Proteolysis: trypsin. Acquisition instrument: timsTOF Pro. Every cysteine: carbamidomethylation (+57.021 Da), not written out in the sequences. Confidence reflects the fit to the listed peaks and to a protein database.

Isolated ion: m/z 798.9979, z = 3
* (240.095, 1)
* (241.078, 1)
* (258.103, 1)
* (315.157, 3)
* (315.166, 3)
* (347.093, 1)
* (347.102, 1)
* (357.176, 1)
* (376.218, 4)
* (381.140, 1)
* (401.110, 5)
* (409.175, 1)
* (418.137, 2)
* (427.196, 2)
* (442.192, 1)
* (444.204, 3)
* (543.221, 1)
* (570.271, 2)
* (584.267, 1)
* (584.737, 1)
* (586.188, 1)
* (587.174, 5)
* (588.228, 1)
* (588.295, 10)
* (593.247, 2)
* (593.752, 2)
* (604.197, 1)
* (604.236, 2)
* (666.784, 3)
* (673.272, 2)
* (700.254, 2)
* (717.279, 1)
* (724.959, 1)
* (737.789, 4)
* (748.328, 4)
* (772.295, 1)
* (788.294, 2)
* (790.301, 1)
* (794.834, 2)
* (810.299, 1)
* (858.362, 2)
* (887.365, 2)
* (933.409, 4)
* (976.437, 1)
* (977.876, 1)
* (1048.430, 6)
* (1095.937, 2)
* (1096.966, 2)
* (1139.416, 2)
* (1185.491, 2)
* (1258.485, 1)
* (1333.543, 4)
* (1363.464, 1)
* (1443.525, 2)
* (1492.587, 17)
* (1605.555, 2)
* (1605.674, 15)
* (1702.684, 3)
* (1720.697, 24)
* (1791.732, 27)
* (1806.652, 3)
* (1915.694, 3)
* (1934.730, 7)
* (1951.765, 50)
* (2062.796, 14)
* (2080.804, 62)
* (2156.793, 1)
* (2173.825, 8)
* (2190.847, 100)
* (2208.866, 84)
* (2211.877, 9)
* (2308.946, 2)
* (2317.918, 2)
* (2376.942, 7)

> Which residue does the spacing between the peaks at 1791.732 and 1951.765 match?
Gap of 160.033 observed, consistent with residue mass 160.031 for cysteine (C) with carbamidomethylation.

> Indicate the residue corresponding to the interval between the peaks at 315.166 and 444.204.
Spacing 129.038 -> glutamate (E), residue mass 129.043.

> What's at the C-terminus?
Lysine, i.e. K.

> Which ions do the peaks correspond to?
2190.85 -> y18-H2O, 2208.87 -> y18, 2080.80 -> y17, 1951.77 -> y16, 1791.73 -> y15, 1720.70 -> y14, 1492.59 -> y12, 1605.67 -> y13, 2062.80 -> y17-H2O, 588.30 -> y5, 1934.73 -> y16-NH3, 1048.43 -> y9, 933.41 -> y8, 376.22 -> y3, 737.79 -> y12-H2O^2, 748.33 -> y6, 315.17 -> b3, 666.78 -> y11^2, 444.20 -> b4, 1702.68 -> y14-H2O, 418.14 -> internal QEC, 593.75 -> y10^2 iso1, 1185.49 -> y10, 593.25 -> y10^2, 1095.94 -> y18-H2O^2, 794.83 -> y13-NH3^2, 604.24 -> b5, 887.37 -> y15-H2O^2, 772.30 -> b7-H2O, 442.19 -> internal PDTQ, 584.74 -> y10-NH3^2, 790.30 -> b7, 347.10 -> internal CAD, 357.18 -> internal VQE

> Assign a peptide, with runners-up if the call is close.
SVQECADLCFHDGQCPDTQK
Est. probability: 0.99
Lower-ranked matches: none close